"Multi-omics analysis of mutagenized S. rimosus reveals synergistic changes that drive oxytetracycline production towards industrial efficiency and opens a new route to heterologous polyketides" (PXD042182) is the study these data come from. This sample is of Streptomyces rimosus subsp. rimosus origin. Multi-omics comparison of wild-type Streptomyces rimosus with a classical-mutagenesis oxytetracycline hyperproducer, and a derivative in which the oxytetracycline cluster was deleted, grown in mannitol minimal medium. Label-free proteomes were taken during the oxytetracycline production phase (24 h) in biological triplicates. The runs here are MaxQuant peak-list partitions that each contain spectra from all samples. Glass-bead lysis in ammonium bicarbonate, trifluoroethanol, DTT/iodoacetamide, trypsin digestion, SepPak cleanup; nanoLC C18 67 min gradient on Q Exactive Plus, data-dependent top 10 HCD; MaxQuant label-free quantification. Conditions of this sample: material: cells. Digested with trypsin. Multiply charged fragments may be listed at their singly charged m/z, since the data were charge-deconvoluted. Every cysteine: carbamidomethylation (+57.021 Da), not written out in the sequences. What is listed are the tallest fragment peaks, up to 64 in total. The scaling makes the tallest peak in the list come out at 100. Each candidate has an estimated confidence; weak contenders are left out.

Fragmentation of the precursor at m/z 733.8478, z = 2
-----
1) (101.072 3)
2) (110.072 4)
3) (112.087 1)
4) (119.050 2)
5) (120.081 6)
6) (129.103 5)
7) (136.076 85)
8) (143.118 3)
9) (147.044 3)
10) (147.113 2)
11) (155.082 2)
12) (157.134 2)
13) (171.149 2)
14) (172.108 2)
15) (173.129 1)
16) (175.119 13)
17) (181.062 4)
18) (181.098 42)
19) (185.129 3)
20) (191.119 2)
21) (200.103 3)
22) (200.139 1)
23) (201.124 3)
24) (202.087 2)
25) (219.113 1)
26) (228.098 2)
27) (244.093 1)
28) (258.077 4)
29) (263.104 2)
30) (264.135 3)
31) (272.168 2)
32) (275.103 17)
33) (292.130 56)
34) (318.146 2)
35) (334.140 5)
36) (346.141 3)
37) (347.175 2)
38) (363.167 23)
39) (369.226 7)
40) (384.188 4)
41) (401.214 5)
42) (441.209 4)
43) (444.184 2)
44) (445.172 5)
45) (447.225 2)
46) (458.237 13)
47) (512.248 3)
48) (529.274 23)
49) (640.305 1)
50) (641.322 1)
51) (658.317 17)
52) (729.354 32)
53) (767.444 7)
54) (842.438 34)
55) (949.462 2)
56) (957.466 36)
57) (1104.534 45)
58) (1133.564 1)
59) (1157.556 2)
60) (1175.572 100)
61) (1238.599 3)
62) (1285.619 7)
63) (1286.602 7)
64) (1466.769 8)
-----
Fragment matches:
m/z 175.12: y1 +R
m/z 401.21: y3 +PE
m/z 458.24: y4 +G
m/z 529.27: y5 +A
m/z 658.32: y6 +E
m/z 729.35: y7 +A
m/z 842.44: y8 +L
m/z 957.47: y9 +D
m/z 1104.53: y10 +F
m/z 1175.57: y11 +A
m/z 292.13: b2 +YQ
m/z 363.17: b3 +A
m/z 384.19: y3-NH3
m/z 441.21: y4-NH3
m/z 512.25: y5-NH3
m/z 640.31: y6-H2O
m/z 1157.56: y11-H2O
m/z 1285.62: y12-H2O
m/z 1286.60: y12-NH3
m/z 275.10: b2-NH3
m/z 346.14: b3-NH3
m/z 264.14: a2
m/z 155.08: internal-GP
m/z 157.13: internal-LA-CO
m/z 172.11: internal-QA-CO
m/z 185.13: internal-LA
m/z 191.12: internal-AF-CO
m/z 200.10: internal-QA
m/z 219.11: internal-AF
m/z 263.10: internal-FD
m/z 334.14: internal-AFD
m/z 347.18: internal-QAF
m/z 447.23: internal-AFDL
m/z 101.07: Imm-Q
m/z 112.09: Imm-R-NH3
m/z 120.08: Imm-F
m/z 136.08: Imm-Y
Call: YQAFDLAEAGPER [99%]
PTMs: none
Molecular formula: C65H95N17O22
Calculated mass: 1465.6838 Da
Explained intensity: 82%
Cleavages seen: 10 of 12
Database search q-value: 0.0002
Source protein: Phenolphthiocerol synthesis polyketide synthase type I Pks15/1 (SRIMR7_01755, A0ABY3YSW9)
Protein positions: 1636-1648
Protein's organism: Streptomyces rimosus
Neutral mass: 1465.681 Da
Order taken from the database: Y1-Q2, P11-E12